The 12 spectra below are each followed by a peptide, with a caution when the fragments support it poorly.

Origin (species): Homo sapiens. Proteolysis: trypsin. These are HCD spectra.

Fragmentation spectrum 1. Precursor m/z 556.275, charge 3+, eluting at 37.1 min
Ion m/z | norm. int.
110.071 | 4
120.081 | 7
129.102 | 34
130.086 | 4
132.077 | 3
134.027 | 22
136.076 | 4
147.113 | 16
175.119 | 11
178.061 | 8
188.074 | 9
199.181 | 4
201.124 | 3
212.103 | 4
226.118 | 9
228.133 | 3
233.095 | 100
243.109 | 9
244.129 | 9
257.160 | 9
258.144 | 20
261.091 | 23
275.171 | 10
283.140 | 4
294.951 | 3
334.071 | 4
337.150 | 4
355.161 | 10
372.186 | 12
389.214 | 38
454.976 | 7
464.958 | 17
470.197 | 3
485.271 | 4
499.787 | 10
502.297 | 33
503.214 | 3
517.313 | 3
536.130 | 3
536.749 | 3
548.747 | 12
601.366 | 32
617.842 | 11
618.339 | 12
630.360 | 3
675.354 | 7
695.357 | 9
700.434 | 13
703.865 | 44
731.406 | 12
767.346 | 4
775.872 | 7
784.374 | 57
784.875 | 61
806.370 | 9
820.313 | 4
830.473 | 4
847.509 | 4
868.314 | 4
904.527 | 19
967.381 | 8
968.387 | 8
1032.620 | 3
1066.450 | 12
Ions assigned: 147.113 [y1 +K], 275.171 [y2 +Q], 389.214 [y3 +N], 502.297 [y4 +I], 601.366 [y5 +V], 700.434 [y6 +V], 847.509 [y7 +F], 904.527 [y8 +G], 1032.620 [y9 +K], 617.842 [y11^2 +SD], 675.354 [y12^2 +D], 703.865 [y13^2 +G], 129.102 [y1-H2O], 130.086 [y1-NH3], 257.160 [y2-H2O], 258.144 [y2-NH3], 372.186 [y3-NH3], 485.271 [y4-NH3], 830.473 [y7-NH3], 695.357 [y13-NH3^2], 120.081 [imm. F], 618.339 [y11^2 iso1]
Putative peptide: VC(+57.02)GDSDKGFVVINQK selected as M+1
How sure: 0.90
Observed mass: 1665.803 Da (M+1 peak)

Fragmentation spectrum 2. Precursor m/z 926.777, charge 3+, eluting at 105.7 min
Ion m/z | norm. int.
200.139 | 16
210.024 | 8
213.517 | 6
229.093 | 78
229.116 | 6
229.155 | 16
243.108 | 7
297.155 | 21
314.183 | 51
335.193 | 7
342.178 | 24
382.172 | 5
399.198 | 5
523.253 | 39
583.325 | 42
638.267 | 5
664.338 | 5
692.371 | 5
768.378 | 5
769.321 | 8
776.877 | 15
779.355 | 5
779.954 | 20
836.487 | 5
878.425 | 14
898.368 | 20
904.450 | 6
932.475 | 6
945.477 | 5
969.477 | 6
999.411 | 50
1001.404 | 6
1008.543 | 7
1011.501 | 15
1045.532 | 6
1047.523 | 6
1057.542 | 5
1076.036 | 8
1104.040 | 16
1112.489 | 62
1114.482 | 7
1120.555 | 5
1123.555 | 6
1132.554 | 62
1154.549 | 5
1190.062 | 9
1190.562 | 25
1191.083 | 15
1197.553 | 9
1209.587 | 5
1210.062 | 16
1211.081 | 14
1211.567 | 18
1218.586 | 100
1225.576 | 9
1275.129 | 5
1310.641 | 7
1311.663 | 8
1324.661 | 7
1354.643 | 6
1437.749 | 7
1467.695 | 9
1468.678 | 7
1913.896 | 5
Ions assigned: 335.193 [y3 +STK], 523.253 [y5 +GM], 769.321 [y7 +MD], 898.368 [y8 +E], 999.411 [y9 +T], 1112.489 [y10 +L], 1225.576 [y11 +I], 1467.695 [y13 +NQ], 1011.501 [y18^2], 1104.040 [y21^2 +GGA], 1132.554 [y22^2 +G], 1190.062 [y23^2 +D], 1218.586 [y24^2 +G], 1275.129 [y25^2 +I], 229.093 [b3 +GGN], 342.178 [b4 +I], 399.198 [b5 +G], 1197.553 [b14], 1310.641 [b15 +I], 776.877 [b17^2 +NQ], 1123.555 [y22-H2O^2], 1209.587 [y24-H2O^2], 1210.062 [y24-NH3^2], 382.172 [b5-NH3], 314.183 [a4], 243.108 [internal-NQ], 1190.562 [y23^2 iso1]
Putative peptide: GGNIGDGGGAADRVINQILTEMDGMSTK selected as M+1
How sure: 0.90
Observed mass: 2777.309 Da (M+1 peak)

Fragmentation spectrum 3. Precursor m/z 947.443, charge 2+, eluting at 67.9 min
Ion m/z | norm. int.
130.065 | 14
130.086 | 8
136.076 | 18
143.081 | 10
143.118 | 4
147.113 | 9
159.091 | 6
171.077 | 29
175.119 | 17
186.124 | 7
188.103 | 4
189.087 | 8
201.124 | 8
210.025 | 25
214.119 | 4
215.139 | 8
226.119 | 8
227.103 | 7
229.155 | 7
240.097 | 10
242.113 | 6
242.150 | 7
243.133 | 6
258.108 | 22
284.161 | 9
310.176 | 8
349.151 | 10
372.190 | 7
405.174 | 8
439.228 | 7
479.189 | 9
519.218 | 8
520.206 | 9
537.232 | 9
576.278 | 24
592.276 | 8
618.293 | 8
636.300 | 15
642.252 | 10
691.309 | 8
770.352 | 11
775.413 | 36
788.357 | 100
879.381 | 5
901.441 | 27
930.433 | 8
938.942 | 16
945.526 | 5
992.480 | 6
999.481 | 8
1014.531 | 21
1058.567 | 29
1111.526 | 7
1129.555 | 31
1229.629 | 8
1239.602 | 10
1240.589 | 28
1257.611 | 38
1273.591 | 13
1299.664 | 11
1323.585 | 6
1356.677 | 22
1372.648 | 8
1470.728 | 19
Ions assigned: 147.113 [y1 +K], 310.176 [y2 +Y], 576.278 [y4 +HE], 691.309 [y5 +D], 788.357 [y6 +P], 901.441 [y7 +L], 1014.531 [y8 +L], 1129.555 [y9 +D], 1257.611 [y10 +Q], 1356.677 [y11 +V], 1470.728 [y12 +N], 189.087 [b2 +ST], 537.232 [b5 +SFN], 636.300 [b6 +V], 879.381 [b8 +QD], 992.480 [b9 +L], 130.086 [y1-NH3], 770.352 [y6-H2O], 1239.602 [y10-H2O], 1240.589 [y10-NH3], 171.077 [b2-H2O], 258.108 [b3-H2O], 405.174 [b4-H2O], 519.218 [b5-H2O], 520.206 [b5-NH3], 618.293 [b6-H2O], 186.124 [internal-NV-CO], 214.119 [internal-NV], 349.151 [internal-SFN], 479.189 [internal-PDHE], 642.252 [internal-PDHEY], 136.076 [imm. Y]
Putative peptide: STSFNVQDLLPDHEYK selected as M+1
How sure: 0.90
Observed mass: 1892.871 Da (M+1 peak)

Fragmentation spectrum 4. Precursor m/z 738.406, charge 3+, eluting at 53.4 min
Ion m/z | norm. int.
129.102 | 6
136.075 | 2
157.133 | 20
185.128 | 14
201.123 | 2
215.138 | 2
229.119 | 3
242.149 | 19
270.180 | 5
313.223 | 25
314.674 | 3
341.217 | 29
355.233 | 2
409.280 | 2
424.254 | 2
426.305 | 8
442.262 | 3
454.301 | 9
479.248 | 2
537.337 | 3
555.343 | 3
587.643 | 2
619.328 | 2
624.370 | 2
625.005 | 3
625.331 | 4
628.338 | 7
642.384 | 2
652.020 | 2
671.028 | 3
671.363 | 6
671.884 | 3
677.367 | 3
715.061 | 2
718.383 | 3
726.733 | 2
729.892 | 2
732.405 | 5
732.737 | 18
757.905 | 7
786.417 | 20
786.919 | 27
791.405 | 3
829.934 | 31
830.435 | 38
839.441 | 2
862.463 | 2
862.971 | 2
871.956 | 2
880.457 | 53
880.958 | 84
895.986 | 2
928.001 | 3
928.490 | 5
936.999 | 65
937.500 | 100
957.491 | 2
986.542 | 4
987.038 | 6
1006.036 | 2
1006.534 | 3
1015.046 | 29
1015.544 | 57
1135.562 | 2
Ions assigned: 671.884 [y13^2], 757.905 [y15^2 +GD], 786.417 [y16^2 +G], 829.934 [y17^2 +S], 880.457 [y18^2 +T], 936.999 [y19^2 +L], 986.542 [y20^2 +V], 1015.046 [y21^2 +G], 185.128 [b2 +AI], 242.149 [b3 +G], 341.217 [b4 +V], 454.301 [b5 +L], 555.343 [b6 +T], 642.384 [b7 +S], 871.956 [y18-NH3^2], 928.001 [y19-H2O^2], 928.490 [y19-NH3^2], 1006.036 [y21-H2O^2], 1006.534 [y21-NH3^2], 537.337 [b6-H2O], 624.370 [b7-H2O], 157.133 [a2], 732.405 [precursor-H2O^3], 732.737 [precursor-NH3^3], 786.919 [y16^2 iso1], 830.435 [y17^2 iso1], 880.958 [y18^2 iso1], 937.500 [y19^2 iso1], 987.038 [y20^2 iso1], 1015.544 [y21^2 iso1]
Putative peptide: AIGVLTSGGDAQGMNAAVRAVVR
How sure: 0.90
Observed mass: 2212.196 Da

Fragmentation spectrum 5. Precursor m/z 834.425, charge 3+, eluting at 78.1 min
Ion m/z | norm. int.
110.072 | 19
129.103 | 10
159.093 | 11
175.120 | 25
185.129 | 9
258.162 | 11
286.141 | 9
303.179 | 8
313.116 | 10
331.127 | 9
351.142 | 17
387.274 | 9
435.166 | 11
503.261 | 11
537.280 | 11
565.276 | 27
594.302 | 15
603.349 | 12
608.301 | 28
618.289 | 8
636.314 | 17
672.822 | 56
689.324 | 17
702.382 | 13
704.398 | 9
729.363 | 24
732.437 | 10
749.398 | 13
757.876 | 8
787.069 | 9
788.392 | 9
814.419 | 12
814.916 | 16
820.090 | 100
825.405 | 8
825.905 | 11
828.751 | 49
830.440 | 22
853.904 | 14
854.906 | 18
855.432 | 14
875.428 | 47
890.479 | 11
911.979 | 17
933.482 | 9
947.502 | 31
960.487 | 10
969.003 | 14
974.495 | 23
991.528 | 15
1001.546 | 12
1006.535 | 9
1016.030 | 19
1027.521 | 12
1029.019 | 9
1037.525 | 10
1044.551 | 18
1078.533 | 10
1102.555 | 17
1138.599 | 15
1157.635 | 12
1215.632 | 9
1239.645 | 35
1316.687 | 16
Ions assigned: 175.120 [y1 +R], 387.274 [y3 +VI], 702.382 [y6 +AED], 830.440 [y7 +Q], 1044.551 [y9 +GR(+0.98)], 1157.635 [y10 +I], 933.482 [y17^2], 969.003 [y18^2 +A], 1037.525 [y19^2 +H], 286.141 [b3 +VGE], 565.276 [b6 +AAH], 636.314 [b7 +A], 749.398 [b8 +L], 1078.533 [b12], 608.301 [b13^2 +H], 672.822 [b14^2 +E], 729.363 [b15^2 +I], 757.876 [b16^2 +G], 1027.521 [y9-NH3], 960.487 [y18-NH3^2], 1029.019 [y19-NH3^2], 129.103 [a2], 537.280 [a6], 828.751 [precursor-NH3^3], 185.129 [internal-AL], 110.072 [imm. H]
Putative peptide: VGEAAHALGNTGHEIGR(+0.98)QAEDVIR
How sure: 0.90
Also possible: VGEAAHALGNTGHEIGRQ(+0.98)AEDVIR (0.05)
The doubt is over which residue is modified.
Observed mass: 2500.253 Da

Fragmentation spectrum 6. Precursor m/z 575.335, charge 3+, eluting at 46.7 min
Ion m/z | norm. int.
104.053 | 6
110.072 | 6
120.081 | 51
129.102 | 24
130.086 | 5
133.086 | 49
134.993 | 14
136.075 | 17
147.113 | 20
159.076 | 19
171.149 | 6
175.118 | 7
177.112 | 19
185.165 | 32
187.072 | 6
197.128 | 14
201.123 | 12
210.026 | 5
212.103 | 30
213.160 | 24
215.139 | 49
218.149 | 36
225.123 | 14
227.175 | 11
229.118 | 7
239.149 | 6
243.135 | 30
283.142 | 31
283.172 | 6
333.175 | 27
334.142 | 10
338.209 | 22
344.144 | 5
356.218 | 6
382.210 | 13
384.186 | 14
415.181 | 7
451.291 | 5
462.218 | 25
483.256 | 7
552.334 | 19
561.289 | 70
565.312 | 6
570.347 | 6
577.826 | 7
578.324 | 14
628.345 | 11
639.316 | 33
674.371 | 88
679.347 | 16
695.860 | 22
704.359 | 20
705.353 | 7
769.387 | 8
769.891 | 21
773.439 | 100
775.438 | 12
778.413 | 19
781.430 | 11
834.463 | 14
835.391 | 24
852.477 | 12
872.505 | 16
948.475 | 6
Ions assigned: 147.113 [y1 +K], 218.149 [y2 +A], 333.175 [y3 +D], 462.218 [y4 +E], 561.289 [y5 +V], 674.371 [y6 +I], 773.439 [y7 +V], 872.505 [y8 +V], 577.826 [y11^2 +PNA], 628.345 [y12^2 +T], 243.135 [b2 +Q(+0.98)L], 356.218 [b3 +L], 570.347 [b5 +LT], 852.477 [b8 +PNA], 129.102 [y1-H2O], 130.086 [y1-NH3], 201.123 [y2-NH3], 225.123 [b2-H2O], 338.209 [b3-H2O], 451.291 [b4-H2O], 552.334 [b5-H2O], 834.463 [b8-H2O], 215.139 [a2], 159.076 [internal-DA-CO], 185.165 [internal-VI-CO], 187.072 [internal-DA], 212.103 [internal-PN], 213.160 [internal-VI], 227.175 [internal-LL], 229.118 [internal-VE], 283.142 [internal-PNA], 344.144 [internal-VED], 382.210 [internal-PNAV], 384.186 [internal-TPNA], 415.181 [internal-VEDA]
Putative peptide: Q(+0.98)LLLTPNAVVIVEDAK
How sure: 0.99
Observed mass: 1722.983 Da

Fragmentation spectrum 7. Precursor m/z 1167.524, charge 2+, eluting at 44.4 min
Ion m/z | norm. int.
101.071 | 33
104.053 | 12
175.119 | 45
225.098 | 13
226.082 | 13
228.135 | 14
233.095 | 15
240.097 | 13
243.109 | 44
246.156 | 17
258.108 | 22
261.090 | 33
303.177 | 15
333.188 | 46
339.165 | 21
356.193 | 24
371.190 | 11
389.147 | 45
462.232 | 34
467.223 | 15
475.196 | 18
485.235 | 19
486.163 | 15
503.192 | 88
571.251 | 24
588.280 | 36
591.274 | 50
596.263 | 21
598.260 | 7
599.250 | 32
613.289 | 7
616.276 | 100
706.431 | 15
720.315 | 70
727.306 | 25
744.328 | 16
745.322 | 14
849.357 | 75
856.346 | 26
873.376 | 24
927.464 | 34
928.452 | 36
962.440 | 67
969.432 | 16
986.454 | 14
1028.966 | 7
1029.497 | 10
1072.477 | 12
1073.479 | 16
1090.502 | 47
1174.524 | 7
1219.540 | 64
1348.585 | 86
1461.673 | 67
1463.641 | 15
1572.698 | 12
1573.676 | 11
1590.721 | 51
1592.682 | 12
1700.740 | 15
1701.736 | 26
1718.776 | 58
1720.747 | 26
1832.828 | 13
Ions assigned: 175.119 [y1 +R], 246.156 [y2 +A], 333.188 [y3 +S], 462.232 [y4 +E], 591.274 [y5 +E], 720.315 [y6 +E], 849.357 [y7 +E], 962.440 [y8 +L], 1090.502 [y9 +Q], 1219.540 [y10 +E], 1348.585 [y11 +E], 1461.673 [y12 +L], 1590.721 [y13 +E], 1718.776 [y14 +Q], 261.090 [b2 +MQ(+0.98)], 389.147 [b3 +Q], 503.192 [b4 +N], 616.276 [b5 +I], 744.328 [b6 +Q], 873.376 [b7 +E], 986.454 [b8 +L], 1073.479 [y9-NH3], 1572.698 [y13-H2O], 1573.676 [y13-NH3], 1701.736 [y14-NH3], 1028.966 [y17-NH3^2], 486.163 [b4-NH3], 598.260 [b5-H2O], 599.250 [b5-NH3], 727.306 [b6-NH3], 856.346 [b7-NH3], 969.432 [b8-NH3], 233.095 [a2], 475.196 [a4], 588.280 [a5], 228.135 [internal-NI], 243.109 [internal-QN], 258.108 [internal-Q(+0.98)Q], 356.193 [internal-QNI], 371.190 [internal-IQE], 485.235 [internal-Q(+0.98)QNI], 101.071 [imm. Q], 104.053 [imm. M]
Putative peptide: MQ(+0.98)QNIQELEEQLEEEESAR
How sure: 0.98
Observed mass: 2333.033 Da

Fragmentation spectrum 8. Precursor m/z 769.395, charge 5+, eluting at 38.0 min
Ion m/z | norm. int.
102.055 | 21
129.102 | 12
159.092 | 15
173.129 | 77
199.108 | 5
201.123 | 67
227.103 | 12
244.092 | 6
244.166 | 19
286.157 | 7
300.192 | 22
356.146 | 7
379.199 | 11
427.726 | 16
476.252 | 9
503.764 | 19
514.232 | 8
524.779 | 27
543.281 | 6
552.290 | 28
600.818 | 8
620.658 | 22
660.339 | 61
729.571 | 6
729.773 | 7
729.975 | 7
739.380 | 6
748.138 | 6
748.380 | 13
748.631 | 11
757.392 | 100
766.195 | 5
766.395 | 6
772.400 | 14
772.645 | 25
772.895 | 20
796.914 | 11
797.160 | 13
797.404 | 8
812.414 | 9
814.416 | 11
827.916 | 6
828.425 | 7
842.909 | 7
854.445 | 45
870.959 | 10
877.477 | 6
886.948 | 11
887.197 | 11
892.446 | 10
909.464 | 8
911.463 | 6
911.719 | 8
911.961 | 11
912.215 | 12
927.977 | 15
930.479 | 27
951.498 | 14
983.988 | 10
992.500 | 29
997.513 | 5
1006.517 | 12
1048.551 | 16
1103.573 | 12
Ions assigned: 244.166 [y2 +PK], 660.339 [y6], 757.392 [y7 +P], 379.199 [y7^2], 854.445 [y8 +P], 427.726 [y8^2], 951.498 [y9 +P], 476.252 [y9^2], 1048.551 [y10 +P], 524.779 [y10^2], 930.479 [y17^2], 620.658 [y17^3], 739.380 [y20^3 +LNE], 201.123 [b2 +SI], 300.192 [b3 +V], 814.416 [b13^2], 543.281 [b13^3], 870.959 [b14^2 +L], 927.977 [b15^2 +N], 992.500 [b16^2 +E], 129.102 [y1-H2O], 983.988 [b16-NH3^2], 173.129 [a2], 199.108 [internal-PT], 227.103 [internal-EP], 244.092 [internal-NE], 286.157 [internal-VW], 356.146 [internal-EPE], 514.232 [internal-PPTSM], 102.055 [imm. E], 159.092 [imm. W]
Putative peptide: SIVWDEKKNQWVNLNEPEEEKKAPPPPPTSMPK
How sure: 0.90
Observed mass: 3841.939 Da

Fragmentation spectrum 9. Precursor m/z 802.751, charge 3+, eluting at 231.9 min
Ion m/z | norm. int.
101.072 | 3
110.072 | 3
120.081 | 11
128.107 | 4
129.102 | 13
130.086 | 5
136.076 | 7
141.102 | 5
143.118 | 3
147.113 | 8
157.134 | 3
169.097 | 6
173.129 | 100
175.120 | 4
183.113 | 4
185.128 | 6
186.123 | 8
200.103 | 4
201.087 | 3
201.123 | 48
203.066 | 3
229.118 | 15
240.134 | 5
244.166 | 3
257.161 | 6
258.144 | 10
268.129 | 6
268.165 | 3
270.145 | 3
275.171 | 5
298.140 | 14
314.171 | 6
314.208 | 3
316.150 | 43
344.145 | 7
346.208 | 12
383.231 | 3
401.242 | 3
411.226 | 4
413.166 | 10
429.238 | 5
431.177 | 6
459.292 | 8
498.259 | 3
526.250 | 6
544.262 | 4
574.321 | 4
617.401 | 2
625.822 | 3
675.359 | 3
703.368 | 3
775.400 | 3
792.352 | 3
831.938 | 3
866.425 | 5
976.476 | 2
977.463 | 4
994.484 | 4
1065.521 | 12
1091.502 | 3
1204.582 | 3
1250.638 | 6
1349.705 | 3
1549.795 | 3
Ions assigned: 175.120 [y1 +R], 1250.638 [y10], 625.822 [y10^2], 1349.705 [y11 +V], 675.359 [y11^2], 1549.795 [y13 +AE], 775.400 [y13^2], 831.938 [y14^2 +I], 201.123 [b2 +SL], 316.150 [b3 +D], 429.238 [b4 +L], 544.262 [b5 +D], 183.113 [b2-H2O], 298.140 [b3-H2O], 411.226 [b4-H2O], 526.250 [b5-H2O], 173.129 [a2], 401.242 [a4], 157.134 [internal-IA-CO], 185.128 [internal-IA], 200.103 [internal-AQ], 201.087 [internal-AE], 203.066 [internal-DS], 229.118 [internal-LD], 314.171 [internal-IAE], 314.208 [internal-SII], 344.145 [internal-DLD], 431.177 [internal-DLDS], 101.072 [imm. Q], 136.076 [imm. Y]
Putative peptide: SLDLDSIIAEVRAQYEDIAQ(+0.98)R
How sure: 0.40
Also possible: SLDLDSIIAEVRAQYEDIAQR selected as M+1 (0.25); SLDLDSIIAEVRAQ(+0.98)YEDIAQR (0.25)
Observed mass: 2405.231 Da

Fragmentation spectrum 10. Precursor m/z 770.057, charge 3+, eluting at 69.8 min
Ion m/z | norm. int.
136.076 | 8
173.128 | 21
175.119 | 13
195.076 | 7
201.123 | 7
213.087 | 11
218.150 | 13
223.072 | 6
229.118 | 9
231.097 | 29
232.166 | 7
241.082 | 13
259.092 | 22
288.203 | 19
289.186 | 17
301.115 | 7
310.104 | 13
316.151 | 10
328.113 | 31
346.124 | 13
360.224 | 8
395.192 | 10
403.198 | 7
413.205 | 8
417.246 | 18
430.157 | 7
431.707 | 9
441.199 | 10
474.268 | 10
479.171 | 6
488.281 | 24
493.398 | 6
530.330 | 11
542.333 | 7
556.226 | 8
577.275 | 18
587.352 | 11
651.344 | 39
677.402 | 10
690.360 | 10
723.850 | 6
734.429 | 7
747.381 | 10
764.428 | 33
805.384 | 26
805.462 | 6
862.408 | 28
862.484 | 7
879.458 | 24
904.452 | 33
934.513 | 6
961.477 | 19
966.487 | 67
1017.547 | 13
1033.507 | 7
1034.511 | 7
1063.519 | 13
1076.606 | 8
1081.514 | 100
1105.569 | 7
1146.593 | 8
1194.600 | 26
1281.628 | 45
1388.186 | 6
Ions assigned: 175.119 [y1 +R], 288.203 [y2 +L], 417.246 [y3 +E], 488.281 [y4 +A], 651.344 [y5 +Y], 764.428 [y6 +L], 879.458 [y7 +D], 966.487 [y8 +S], 1081.514 [y9 +D], 1194.600 [y10 +L], 1281.628 [y11 +S], 173.128 [internal-SL-CO], 201.123 [internal-SL], 229.118 [internal-N(+0.98)L], 231.097 [internal-EE-CO], 241.082 [internal-EE-H2O], 259.092 [internal-EE], 316.151 [internal-SLD], 328.113 [internal-EES-H2O], 346.124 [internal-EES], 136.076 [imm. Y]
Putative peptide: RN(+0.98)LAKGKEESLDSDLYAELR
How sure: 0.75
Also possible: RNLAKGKEESLDSDLYAELR selected as M+1 (0.15)
The extra dalton could be deamidation or an isotope peak.
Observed mass: 2307.149 Da

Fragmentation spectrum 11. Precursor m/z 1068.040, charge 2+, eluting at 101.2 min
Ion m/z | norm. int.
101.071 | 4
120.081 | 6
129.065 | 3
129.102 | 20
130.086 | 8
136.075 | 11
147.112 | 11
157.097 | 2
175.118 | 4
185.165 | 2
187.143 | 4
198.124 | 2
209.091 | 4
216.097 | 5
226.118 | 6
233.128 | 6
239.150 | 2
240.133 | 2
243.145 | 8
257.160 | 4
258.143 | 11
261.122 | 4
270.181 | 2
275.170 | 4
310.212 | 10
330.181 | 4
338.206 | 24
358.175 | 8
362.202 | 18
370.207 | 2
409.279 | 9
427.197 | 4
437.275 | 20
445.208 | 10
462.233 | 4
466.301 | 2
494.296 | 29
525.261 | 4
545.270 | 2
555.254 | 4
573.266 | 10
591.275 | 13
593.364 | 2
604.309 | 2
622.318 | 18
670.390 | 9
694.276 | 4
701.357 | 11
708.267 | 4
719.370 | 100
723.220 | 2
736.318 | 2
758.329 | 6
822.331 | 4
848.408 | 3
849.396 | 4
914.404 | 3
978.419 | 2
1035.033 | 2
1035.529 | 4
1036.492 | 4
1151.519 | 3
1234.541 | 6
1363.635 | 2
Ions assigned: 147.112 [y1 +K], 275.170 [y2 +Q], 362.202 [y3 +S], 525.261 [y4 +Y], 622.318 [y5 +P], 719.370 [y6 +P], 848.408 [y7 +E], 1036.492 [y9 +ST], 1151.519 [y10 +D], 129.102 [y1-H2O], 130.086 [y1-NH3], 257.160 [y2-H2O], 258.143 [y2-NH3], 604.309 [y5-H2O], 701.357 [y6-H2O], 338.206 [b3-H2O], 437.275 [b4-H2O], 494.296 [b5-H2O], 593.364 [b6-H2O], 157.097 [internal-VG], 216.097 [internal-SQ], 233.128 [internal-PY-CO], 243.145 [internal-NK], 261.122 [internal-PY], 270.181 [internal-IVG], 358.175 [internal-PPY], 370.207 [internal-VGVN], 445.208 [internal-PPYS], 573.266 [internal-PPYSQ], 101.071 [imm. Q], 136.075 [imm. Y]
Putative peptide: Q(+0.98)LIVGVNKMDSTEPPYSQK
How sure: 0.75
Also possible: QLIVGVN(+0.98)KMDSTEPPYSQK (0.20)
The doubt is over which residue is modified.
Observed mass: 2134.065 Da

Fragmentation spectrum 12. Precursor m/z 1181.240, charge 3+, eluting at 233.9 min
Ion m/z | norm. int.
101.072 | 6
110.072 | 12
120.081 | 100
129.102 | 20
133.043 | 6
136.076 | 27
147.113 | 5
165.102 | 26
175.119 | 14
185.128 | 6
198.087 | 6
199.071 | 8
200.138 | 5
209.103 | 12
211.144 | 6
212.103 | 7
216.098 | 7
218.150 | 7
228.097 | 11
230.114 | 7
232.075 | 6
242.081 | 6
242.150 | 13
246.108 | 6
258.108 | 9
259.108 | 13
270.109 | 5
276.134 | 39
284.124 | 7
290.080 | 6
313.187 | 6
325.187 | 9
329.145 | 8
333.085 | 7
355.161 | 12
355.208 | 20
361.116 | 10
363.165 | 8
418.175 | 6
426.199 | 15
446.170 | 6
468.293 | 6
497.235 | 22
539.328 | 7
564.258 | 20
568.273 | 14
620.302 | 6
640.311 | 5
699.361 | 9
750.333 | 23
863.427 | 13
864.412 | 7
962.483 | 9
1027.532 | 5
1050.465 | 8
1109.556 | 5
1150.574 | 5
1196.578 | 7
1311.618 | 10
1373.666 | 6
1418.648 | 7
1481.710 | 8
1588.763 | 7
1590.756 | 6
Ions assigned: 175.119 [y1 +R], 564.258 [y5], 750.333 [y6 +W], 863.427 [y7 +I], 962.483 [y8 +V], 1109.556 [y9 +F], 1196.578 [y10 +S], 1311.618 [y11 +D], 1481.710 [y13 +GI], 200.138 [b2 +KA], 497.235 [b10^2], 1050.465 [b11 +G], 1373.666 [b14 +PLI], 165.102 [y3-H2O^2], 120.081 [b3-H2O^2], 1588.763 [b30-H2O^2], 212.103 [internal-GGP], 242.150 [internal-AGI], 325.187 [internal-GGPL], 333.085 [internal-C(+57.02)DG], 446.170 [internal-IC(+57.02)DG], 101.072 [imm. Q], 133.043 [imm. C(cam)]
Putative peptide: KAGIC(+57.02)FGDSGGPLIC(+57.02)DGIIQGIDSFVIWGC(+57.02)ATR selected as M+1
How sure: 0.85
Also possible: other (0.15)
Observed mass: 3540.698 Da (M+1 peak)